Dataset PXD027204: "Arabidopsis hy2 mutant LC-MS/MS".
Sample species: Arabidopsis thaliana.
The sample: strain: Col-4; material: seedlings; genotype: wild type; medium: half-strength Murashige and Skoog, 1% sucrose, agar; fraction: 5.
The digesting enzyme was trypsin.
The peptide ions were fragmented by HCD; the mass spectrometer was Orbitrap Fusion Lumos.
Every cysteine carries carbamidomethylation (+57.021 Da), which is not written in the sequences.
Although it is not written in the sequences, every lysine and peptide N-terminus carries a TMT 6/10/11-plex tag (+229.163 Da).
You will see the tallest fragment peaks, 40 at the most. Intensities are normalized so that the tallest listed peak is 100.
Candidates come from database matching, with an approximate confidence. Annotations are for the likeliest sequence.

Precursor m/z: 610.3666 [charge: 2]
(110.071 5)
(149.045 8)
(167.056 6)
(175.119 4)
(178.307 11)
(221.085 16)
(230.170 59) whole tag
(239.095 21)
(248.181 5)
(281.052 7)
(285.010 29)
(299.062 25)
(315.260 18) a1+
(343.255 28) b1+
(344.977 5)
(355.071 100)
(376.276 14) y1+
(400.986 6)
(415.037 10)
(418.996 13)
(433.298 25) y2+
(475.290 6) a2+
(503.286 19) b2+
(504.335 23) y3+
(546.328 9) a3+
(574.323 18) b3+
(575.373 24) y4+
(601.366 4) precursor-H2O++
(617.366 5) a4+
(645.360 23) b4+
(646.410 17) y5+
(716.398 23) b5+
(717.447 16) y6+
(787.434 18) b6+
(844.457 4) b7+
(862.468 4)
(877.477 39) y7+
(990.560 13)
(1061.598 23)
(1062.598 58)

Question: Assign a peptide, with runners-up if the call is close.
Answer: LCAAAAGK 99%